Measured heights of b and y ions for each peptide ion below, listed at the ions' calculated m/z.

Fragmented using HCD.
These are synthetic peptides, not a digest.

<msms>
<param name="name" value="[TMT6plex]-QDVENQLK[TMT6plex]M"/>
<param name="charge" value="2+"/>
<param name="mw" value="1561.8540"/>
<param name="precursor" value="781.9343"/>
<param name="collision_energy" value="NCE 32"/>
<MZ>358.23 473.26 507.32 572.32 620.40 701.37 707.41 815.41 862.50 943.47 991.54 1056.55 1090.61 1205.64</MZ>
<intensity>38.0 76.0 40.0 23.0 22.0 33.0 100.0 15.0 28.0 17.0 24.0 13.0 25.0 16.0</intensity>
<ann>"b1" "b2" "y2" "b3" "y3" "b4" "b8^2+" "b5" "y5" "b6" "y6" "b7" "y7" "y8"</ann>
</msms>

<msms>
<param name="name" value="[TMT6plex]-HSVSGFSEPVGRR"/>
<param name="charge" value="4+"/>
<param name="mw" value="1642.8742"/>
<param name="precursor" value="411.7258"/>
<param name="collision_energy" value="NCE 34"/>
<MZ>166.11 175.12 184.12 227.63 292.68 320.68 349.20 357.21 367.23 388.24 400.72 454.26 474.26 487.31 502.77 546.28 553.33 584.36 595.82 640.36 697.38 800.44</MZ>
<intensity>1.0 31.0 18.0 19.0 43.0 4.0 4.0 4.0 48.0 4.0 24.0 49.0 14.0 3.0 39.0 100.0 7.0 12.0 8.0 2.0 5.0 2.0</intensity>
<ann>"y2^2+" "y1" "b1^2+" "b2^2+" "y5^2+" "b4^2+" "b5^2+" "y6^2+" "b1" "y3" "y7^2+" "b2" "y8^2+" "y4" "y9^2+" "y10^2+" "b3" "y5" "y11^2+" "b4" "b5" "y7"</ann>
</msms>

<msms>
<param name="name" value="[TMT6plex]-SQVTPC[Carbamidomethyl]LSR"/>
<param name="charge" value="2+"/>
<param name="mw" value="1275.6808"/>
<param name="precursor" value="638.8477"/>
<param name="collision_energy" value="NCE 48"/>
<MZ>175.12 262.15 317.20 375.24 445.26 535.27 544.33 632.32 645.38 733.37 832.43 902.46 960.49</MZ>
<intensity>83.0 17.0 50.0 12.0 100.0 3.0 54.0 19.0 40.0 5.0 3.0 4.0 2.0</intensity>
<ann>"y1" "y2" "b1" "y3" "b2" "y4" "b3" "y5" "b4" "y6" "y7" "b6" "y8"</ann>
</msms>

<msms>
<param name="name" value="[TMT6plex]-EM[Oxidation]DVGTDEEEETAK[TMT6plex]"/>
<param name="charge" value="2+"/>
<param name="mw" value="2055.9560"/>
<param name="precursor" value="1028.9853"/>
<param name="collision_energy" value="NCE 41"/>
<MZ>359.21 376.28 447.31 506.25 548.36 621.28 677.40 720.34 777.37 806.45 935.49 993.44 1064.53 1122.48 1179.56 1280.61 1337.63 1436.70</MZ>
<intensity>88.2 100.0 62.7 5.9 64.7 39.2 33.3 7.8 3.9 23.5 13.7 5.9 21.6 2.0 11.8 5.9 11.8 7.8</intensity>
<ann>"b1" "y1" "y2" "b2" "y3" "b3" "y4" "b4" "b5" "y5" "y6" "b7" "y7" "b8" "y8" "y9" "y10" "y11"</ann>
</msms>

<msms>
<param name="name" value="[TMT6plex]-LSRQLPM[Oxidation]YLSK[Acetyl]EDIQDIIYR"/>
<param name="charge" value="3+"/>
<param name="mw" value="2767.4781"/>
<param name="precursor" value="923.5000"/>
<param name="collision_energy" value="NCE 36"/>
<MZ>175.12 293.70 338.18 343.25 357.73 414.27 451.27 462.80 536.31 564.35 617.84 679.38 717.90 807.44 827.53 920.52 924.99 1035.55 1164.59 1334.70 1421.73</MZ>
<intensity>50.0 14.0 16.0 8.0 19.0 16.0 20.0 19.0 13.0 100.0 9.0 23.0 12.0 30.0 15.0 55.0 10.0 29.0 37.0 13.0 28.0</intensity>
<ann>"y1" "b3^2+" "y2" "b1" "b4^2+" "b5^2+" "y3" "b6^2+" "b7^2+" "y4" "b8^2+" "y5" "b10^2+" "y6" "b5" "y7" "b13^2+" "y8" "y9" "y10" "y11"</ann>
</msms>

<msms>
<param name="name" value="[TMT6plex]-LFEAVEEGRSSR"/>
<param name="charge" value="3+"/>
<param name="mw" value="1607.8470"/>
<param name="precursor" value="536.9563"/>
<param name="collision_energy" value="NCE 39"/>
<MZ>175.12 253.15 262.15 281.66 343.25 346.18 349.18 410.70 460.23 490.32 495.75 505.28 560.27 562.31 619.37 630.84 633.81 690.40 717.87 789.47 820.39 918.51 990.50 1047.56 1119.54</MZ>
<intensity>33.0 2.0 8.0 100.0 32.0 65.0 26.0 5.0 6.0 32.0 41.0 2.0 11.0 7.0 75.0 6.0 38.0 78.0 13.0 20.0 4.0 12.0 2.0 4.0 2.0</intensity>
<ann>"y1" "y4^2+" "y2" "y5^2+" "b1" "y6^2+" "y3" "y7^2+" "y8^2+" "b2" "y9^2+" "y4" "y10^2+" "y5" "b3" "b9^2+" "y11^2+" "b4" "b11^2+" "b5" "y7" "b6" "y9" "b7" "y10"</ann>
</msms>

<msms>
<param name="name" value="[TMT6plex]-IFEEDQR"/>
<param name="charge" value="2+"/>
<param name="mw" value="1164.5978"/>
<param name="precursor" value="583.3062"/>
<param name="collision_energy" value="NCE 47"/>
<MZ>175.12 303.18 343.25 418.20 490.32 547.25 619.37 748.41 823.36 863.43</MZ>
<intensity>33.0 100.0 27.0 2.0 11.0 2.0 9.0 3.0 2.0 3.0</intensity>
<ann>"y1" "y2" "b1" "y3" "b2" "y4" "b3" "b4" "y6" "b5"</ann>
</msms>

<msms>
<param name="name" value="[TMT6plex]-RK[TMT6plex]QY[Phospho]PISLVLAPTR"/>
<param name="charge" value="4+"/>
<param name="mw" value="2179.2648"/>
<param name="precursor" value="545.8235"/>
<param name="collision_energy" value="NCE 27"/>
<MZ>175.12 187.11 222.63 276.17 279.17 328.71 372.21 373.22 385.25 404.56 442.26 444.26 471.27 508.96 541.98 557.34 557.81 579.68 603.36 656.41 662.88 706.40 762.94 769.49 812.47 856.53 869.02 904.53</MZ>
<intensity>3.0 11.0 7.0 2.0 7.0 6.0 3.0 63.0 1.0 1.0 12.0 59.0 17.0 57.0 86.0 100.0 4.0 28.0 11.0 20.0 8.0 16.0 66.0 2.0 60.0 3.0 10.0 3.0</intensity>
<ann>"y1" "y3^2+" "y4^2+" "y2" "y5^2+" "y6^2+" "b4^3+" "y3" "y7^2+" "b5^3+" "b6^3+" "y4" "b7^3+" "b8^3+" "b9^3+" "y5" "b4^2+" "b10^3+" "b11^3+" "y6" "b6^2+" "b7^2+" "b8^2+" "y7" "b9^2+" "y8" "b10^2+" "b11^2+"</ann>
</msms>

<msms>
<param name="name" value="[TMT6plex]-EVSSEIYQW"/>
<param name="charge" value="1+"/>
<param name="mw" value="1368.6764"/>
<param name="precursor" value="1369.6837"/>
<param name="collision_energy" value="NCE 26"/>
<MZ>333.16 359.21 458.28 496.22 545.31 632.35 761.39 874.47 1011.48 1037.54 1165.59</MZ>
<intensity>2.0 8.0 15.0 1.0 11.0 10.0 68.0 100.0 2.0 86.0 98.0</intensity>
<ann>"y2" "b1" "b2" "y3" "b3" "b4" "b5" "b6" "y8" "b7" "b8"</ann>
</msms>

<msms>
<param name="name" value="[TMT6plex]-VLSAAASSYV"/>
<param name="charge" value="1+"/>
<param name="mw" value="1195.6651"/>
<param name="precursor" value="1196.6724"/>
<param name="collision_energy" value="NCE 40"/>
<MZ>281.15 329.24 442.32 529.35 600.39 671.43 742.47 829.50</MZ>
<intensity>2.0 100.0 54.0 79.0 50.0 37.0 12.0 4.0</intensity>
<ann>"y2" "b1" "b2" "b3" "b4" "b5" "b6" "b7"</ann>
</msms>